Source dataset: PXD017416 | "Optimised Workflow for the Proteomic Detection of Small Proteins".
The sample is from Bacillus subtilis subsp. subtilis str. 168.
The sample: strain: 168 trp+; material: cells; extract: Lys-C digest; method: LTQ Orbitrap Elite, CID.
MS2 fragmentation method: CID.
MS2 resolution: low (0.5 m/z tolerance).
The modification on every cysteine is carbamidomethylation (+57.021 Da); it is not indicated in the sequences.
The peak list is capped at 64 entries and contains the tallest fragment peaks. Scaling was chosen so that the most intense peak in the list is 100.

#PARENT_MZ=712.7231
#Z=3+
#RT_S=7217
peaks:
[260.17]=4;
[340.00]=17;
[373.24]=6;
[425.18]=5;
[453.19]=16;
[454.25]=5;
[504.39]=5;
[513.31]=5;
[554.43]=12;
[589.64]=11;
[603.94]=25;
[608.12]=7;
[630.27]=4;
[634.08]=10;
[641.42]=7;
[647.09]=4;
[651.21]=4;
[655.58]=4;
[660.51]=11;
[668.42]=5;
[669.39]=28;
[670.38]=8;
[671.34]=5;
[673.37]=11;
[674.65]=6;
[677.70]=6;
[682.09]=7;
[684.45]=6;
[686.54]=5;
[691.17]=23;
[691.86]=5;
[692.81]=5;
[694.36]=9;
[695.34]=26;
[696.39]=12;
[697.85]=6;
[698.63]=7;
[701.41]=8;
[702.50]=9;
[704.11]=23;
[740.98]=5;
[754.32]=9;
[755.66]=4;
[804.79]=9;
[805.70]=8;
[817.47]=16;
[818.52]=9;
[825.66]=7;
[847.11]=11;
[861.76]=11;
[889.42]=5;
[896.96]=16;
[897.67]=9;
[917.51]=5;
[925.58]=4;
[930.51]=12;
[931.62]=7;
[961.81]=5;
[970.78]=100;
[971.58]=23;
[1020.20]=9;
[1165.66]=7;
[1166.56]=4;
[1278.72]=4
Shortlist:
#1 PVFAICHGPQVLIDTDLLK, 0.99
Formula: C98H158N24O27S | Mass error: +1.2 ppm | Backbone bonds with an ion: 10 of 18 | Protein: Putative cysteine protease YraA (yraA, O06006) | Observed mass: 2135.147 Da | Residues the ladder does not order: C6-Q10, I13-D16, L18-K19
Fragment ions: 260.17 y2+ +LK | 373.24 y3+ +L | 817.47 y7+ | 930.51 y8+ +L | 804.79 y14++ | 861.76 y15++ +I | 896.96 y16++ +A | 970.78 y17++ +F | 1020.20 y18++ +V | 554.43 b10++ | 603.94 b11++ +V | 660.51 b12++ +L | 818.52 y7+ isotope | 931.62 y8+ isotope